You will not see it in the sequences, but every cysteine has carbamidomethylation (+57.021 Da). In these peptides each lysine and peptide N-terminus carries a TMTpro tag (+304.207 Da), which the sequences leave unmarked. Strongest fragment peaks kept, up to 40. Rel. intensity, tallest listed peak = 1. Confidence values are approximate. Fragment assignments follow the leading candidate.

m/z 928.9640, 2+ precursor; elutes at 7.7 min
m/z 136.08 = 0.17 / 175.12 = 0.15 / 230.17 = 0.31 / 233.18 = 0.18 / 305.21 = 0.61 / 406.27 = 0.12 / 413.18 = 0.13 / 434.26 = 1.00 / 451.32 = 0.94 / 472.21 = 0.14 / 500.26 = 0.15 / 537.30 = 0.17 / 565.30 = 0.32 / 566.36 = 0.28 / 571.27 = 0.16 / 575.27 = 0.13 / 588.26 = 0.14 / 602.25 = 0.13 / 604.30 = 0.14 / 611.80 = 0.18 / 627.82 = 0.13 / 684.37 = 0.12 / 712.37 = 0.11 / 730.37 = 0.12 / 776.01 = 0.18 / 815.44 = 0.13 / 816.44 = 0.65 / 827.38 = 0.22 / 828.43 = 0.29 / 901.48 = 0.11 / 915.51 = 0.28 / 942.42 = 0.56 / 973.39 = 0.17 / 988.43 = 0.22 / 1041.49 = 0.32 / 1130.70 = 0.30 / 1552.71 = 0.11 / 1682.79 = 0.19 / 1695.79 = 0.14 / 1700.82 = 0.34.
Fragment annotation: 451.32 (y1 +K), 816.44 (y4 +SYD), 915.51 (y5 +V), 434.26 (b1 +E), 565.30 (b2 +M), 712.37 (b3 +F), 827.38 (b4 +D), 942.42 (b5 +D), 1041.49 (b6 +V), 406.27 (a1), 537.30 (a2), 684.37 (a3), 136.08 (immonium Y), 305.21 (tag ion)
Leading candidate: EMFDDVSYDK
Match confidence: 0.99
Cleavages seen: 7 of 9
Source protein: Endoplasmic reticulum aminopeptidase 1 (ERAP1, Q9NZ08)
Protein positions: 431-440
Protein's organism: Homo sapiens
Residues whose order the peaks leave open: S7-D9

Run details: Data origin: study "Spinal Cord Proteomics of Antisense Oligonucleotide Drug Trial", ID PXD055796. The sample was prepared from Homo sapiens. Experimental condition: run type: fraction series; material: spinal cord tissue; extract: high-pH reversed-phase peptide fraction; fraction: 55. The digest was prepared with trypsin. Instrument: Orbitrap Astral; fragmentation: HCD.